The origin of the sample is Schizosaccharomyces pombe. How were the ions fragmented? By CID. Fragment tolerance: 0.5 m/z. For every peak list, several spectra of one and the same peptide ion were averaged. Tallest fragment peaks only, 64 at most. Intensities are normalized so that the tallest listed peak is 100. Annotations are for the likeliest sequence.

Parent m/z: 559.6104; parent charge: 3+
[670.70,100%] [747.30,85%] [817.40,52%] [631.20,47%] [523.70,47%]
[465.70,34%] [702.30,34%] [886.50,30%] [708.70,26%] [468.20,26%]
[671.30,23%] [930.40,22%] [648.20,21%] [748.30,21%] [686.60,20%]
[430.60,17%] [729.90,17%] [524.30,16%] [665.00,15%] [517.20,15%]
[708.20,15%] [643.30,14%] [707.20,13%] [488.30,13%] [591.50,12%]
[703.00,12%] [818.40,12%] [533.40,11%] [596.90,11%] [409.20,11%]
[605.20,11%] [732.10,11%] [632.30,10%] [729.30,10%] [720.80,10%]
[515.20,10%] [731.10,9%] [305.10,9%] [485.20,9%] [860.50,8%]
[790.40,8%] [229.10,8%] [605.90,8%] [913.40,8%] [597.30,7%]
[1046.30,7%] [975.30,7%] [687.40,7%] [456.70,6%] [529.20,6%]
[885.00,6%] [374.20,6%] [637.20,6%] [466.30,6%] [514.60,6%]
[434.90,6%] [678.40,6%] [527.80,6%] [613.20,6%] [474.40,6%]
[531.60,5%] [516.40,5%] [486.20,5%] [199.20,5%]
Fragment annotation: a2+ = 229.10, y3+ = 305.10, y7++ = 409.20, b7++ = 430.60, y8-H2O++ = 456.70, y8++ = 465.70, y4+ = 468.20, b4+ = 485.20, b8++ = 488.30, b9++ = 523.70, y10++ = 596.90, b10++ = 605.20, y5-H2O+ = 613.20, y5+ = 631.20, y5+ isotope = 632.30, b5+ = 648.20, y6+ = 702.30, b6-H2O+ = 729.30, b6+ = 747.30, b6+ isotope = 748.30, y7+ = 817.40, y7+ isotope = 818.40, b7+ = 860.50, y8-NH3+ = 913.40, y8+ = 930.40, b8+ = 975.30
Possible peptides:
1. QQLDYVLDAYYSAK (99%)
PTMs: none | Calculated mass: 1675.8094 Da | Share of listed intensity explained: 52% | Species: Schizosaccharomyces pombe